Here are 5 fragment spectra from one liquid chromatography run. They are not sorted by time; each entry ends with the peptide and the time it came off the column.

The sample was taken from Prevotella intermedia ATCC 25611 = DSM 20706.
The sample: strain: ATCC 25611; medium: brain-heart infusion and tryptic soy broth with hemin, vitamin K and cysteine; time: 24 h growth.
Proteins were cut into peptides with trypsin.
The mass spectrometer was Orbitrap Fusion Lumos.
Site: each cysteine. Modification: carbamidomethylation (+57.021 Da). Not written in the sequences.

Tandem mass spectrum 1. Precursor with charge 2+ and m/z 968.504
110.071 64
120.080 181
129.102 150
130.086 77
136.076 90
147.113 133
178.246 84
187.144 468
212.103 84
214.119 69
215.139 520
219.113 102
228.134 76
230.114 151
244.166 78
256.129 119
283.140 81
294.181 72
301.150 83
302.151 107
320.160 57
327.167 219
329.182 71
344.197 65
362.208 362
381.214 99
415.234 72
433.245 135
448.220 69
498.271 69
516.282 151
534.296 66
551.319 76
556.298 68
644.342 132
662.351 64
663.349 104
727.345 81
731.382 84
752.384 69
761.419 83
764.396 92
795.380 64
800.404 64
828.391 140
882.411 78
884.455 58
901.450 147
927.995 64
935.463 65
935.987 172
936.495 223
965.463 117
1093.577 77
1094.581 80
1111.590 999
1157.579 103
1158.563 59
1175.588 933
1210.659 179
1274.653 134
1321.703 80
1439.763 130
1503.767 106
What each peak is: y_1 = 147.113 | y_2 = 294.181 | y_3 = 381.214 | y_6 = 727.345 | y_7 = 828.391 | y_10 = 1175.588 | y_11 = 1274.653 | y_13 = 1503.767 | y_13++ = 752.384 | b_2 = 215.139 | b_3 = 362.208 | b_4 = 433.245 | b_5 = 534.296 | b_6 = 662.351 | b_7 = 761.419 | y_1-H2O = 129.102 | y_1-NH3 = 130.086 | y_6-CH4SO = 663.349 | y_7-CH4SO = 764.396 | y_8-CH4SO = 901.450 | y_10-CH4SO = 1111.590 | y_10-H2O = 1157.579 | y_10-NH3 = 1158.563 | y_11-CH4SO = 1210.659 | y_13-CH4SO = 1439.763 | b_3-H2O = 344.197 | b_4-H2O = 415.234 | b_5-H2O = 516.282 | b_6-H2O = 644.342 | a_2 = 187.144 | internal-TQ-H2O = 212.103 | internal-FA = 219.113 | internal-QV = 228.134 | internal-TQ = 230.114 | internal-ATQ-H2O = 283.140 | internal-ATQ = 301.150 | internal-FAT-H2O = 302.151 | internal-FAT = 320.160 | internal-TQV = 329.182 | internal-FATQ = 448.220 | imm. H = 110.071 | imm. F = 120.080
Top hit: TLFATQVPLHTM(+15.99)QASFK (very strong, 99%)
Retention time: 37.3 min

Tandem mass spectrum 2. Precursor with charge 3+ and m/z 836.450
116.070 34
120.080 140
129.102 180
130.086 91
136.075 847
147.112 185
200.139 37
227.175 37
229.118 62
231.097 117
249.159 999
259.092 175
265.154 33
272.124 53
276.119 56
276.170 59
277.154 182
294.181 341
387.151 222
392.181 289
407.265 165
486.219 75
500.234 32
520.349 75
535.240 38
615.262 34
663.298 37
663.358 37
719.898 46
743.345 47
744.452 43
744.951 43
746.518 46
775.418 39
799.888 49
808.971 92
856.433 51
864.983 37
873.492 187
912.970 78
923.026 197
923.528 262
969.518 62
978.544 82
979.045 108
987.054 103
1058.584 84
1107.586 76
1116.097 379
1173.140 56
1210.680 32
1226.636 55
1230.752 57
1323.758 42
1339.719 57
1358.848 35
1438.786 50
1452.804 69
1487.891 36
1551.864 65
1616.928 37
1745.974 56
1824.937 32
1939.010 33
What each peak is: y_1 = 147.112 | y_2 = 294.181 | y_3 = 407.265 | y_4 = 520.349 | y_6 = 746.518 | y_10 = 1230.752 | y_11 = 1358.848 | y_12 = 1487.891 | y_12++ = 744.452 | y_13 = 1616.928 | y_13++ = 808.971 | y_14 = 1745.974 | y_14++ = 873.492 | y_15++ = 923.026 | y_16++ = 987.054 | y_17++ = 1058.584 | y_18++ = 1116.097 | b_2 = 277.154 | b_3 = 392.181 | b_4 = 535.240 | b_5 = 663.298 | b_18++ = 1107.586 | y_1-H2O = 129.102 | y_1-NH3 = 130.086 | y_2-H2O = 276.170 | y_14-NH3++ = 864.983 | y_16-NH3++ = 978.544 | a_2 = 249.159 | internal-IL = 227.175 | internal-ID = 229.118 | internal-DE(+14.02)-CO = 231.097 | internal-DE(+14.02) = 259.092 | internal-E(+14.02)Q = 272.124 | internal-DE(+14.02)Q = 387.151 | internal-DE(+14.02)QV = 486.219 | internal-IDE(+14.02)Q = 500.234 | imm. F = 120.080 | imm. Y = 136.075 | y_12++ iso1 = 744.951 | y_15++ iso1 = 923.528 | y_16-NH3++ iso1 = 979.045
Top hit: YIDE(+14.02)QVEEEKNVRDILLLFK (strong, 90%)
Retention time: 50.4 min

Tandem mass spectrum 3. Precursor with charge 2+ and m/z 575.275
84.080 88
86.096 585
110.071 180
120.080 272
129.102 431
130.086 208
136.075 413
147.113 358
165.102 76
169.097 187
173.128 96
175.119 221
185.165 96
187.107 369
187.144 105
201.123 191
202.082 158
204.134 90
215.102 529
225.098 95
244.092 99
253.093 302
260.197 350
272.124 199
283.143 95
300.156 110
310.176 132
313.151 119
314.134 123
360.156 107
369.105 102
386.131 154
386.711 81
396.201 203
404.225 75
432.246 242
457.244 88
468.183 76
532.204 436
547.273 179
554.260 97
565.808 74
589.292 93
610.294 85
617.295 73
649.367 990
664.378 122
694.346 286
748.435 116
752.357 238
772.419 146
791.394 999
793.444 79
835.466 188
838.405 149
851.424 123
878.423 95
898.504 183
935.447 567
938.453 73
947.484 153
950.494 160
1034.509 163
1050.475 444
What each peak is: y_1 = 147.113 | y_2 = 260.197 | y_4 = 432.246 | y_5 = 547.273 | y_6 = 694.346 | y_7 = 791.394 | y_7++ = 396.201 | y_8 = 878.423 | y_9 = 935.447 | y_10 = 1050.475 | b_2 = 215.102 | b_3 = 272.124 | y_1-H2O = 129.102 | y_1-NH3 = 130.086 | a_2 = 187.107 | internal-PFD = 360.156 | internal-PFDGD = 532.204 | imm. K-NH3 = 84.080 | imm. L/I = 86.096 | imm. F = 120.080
Top hit: VDGSPFDGDIK (very strong, 99%)
Retention time: 33.4 min

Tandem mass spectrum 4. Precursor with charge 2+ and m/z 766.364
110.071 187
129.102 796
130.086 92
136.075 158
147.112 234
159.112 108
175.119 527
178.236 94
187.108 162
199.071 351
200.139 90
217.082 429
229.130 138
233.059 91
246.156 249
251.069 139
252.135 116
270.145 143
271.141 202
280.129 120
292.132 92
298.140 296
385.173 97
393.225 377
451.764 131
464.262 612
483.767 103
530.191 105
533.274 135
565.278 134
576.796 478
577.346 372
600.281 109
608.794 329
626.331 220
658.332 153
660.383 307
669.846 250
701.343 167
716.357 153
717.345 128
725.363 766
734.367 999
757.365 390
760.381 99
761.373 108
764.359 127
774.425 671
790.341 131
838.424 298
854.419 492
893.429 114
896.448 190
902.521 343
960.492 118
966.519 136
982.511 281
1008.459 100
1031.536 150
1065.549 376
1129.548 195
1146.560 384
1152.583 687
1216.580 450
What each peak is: y_1 = 175.119 | y_2 = 246.156 | y_3 = 393.225 | y_4 = 464.262 | y_5 = 577.346 | y_7 = 838.424 | y_8 = 966.519 | y_8++ = 483.767 | y_9 = 1129.548 | y_9++ = 565.278 | y_10 = 1216.580 | y_10++ = 608.794 | y_11++ = 658.332 | b_2 = 217.082 | y_2-NH3 = 229.130 | y_6-CH4SO = 660.383 | y_7-CH4SO = 774.425 | y_8-CH4SO = 902.521 | y_8-CH4SO++ = 451.764 | y_9-CH4SO = 1065.549 | y_10-CH4SO = 1152.583 | y_10-CH4SO++ = 576.796 | y_10-NH3++ = 600.281 | y_11-CH4SO++ = 626.331 | b_2-H2O = 199.071 | b_3-H2O = 298.140 | b_4-H2O = 385.173 | b_7-H2O = 790.341 | parent-CH4SO++ = 734.367 | parent-H2O++ = 757.365
Top hit: ESVSM(+31.99)KNM(+15.99)IAFAR (strong, 90%)
Retention time: 26.0 min

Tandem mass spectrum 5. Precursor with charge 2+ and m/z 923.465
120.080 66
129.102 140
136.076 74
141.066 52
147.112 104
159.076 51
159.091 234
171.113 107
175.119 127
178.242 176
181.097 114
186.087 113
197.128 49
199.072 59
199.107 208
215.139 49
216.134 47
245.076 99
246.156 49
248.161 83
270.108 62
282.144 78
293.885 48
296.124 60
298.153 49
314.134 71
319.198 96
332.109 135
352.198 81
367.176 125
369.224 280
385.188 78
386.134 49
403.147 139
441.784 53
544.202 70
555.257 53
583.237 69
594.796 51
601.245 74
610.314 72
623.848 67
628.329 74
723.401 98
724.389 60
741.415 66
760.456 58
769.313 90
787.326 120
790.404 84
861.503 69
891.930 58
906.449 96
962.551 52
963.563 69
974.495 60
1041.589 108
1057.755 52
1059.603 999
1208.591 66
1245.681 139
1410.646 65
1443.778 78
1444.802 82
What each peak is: y_1 = 147.112 | y_2 = 248.161 | y_3 = 319.198 | y_7 = 760.456 | y_8 = 861.503 | y_9 = 962.551 | y_10 = 1059.603 | y_11 = 1245.681 | y_13 = 1443.778 | b_2 = 159.076 | b_4 = 403.147 | b_6 = 601.245 | b_7 = 787.326 | y_1-H2O = 129.102 | y_10-H2O = 1041.589 | b_2-H2O = 141.066 | b_3-H2O = 270.108 | b_6-H2O = 583.237 | b_7-H2O = 769.313 | internal-PT-CO = 171.113 | internal-PT-H2O = 181.097 | internal-TL-H2O = 197.128 | internal-PT = 199.107 | internal-TL = 215.139 | internal-ED = 245.076 | internal-DPT-H2O = 296.124 | internal-DPT = 314.134 | internal-SED = 332.109 | internal-PTW-H2O = 367.176 | internal-PTW = 385.188 | internal-PTTLNT = 628.329 | imm. W = 159.091
Top hit: ASEDPTWPTTLNTLATK (very strong, 99%)
Retention time: 43.9 min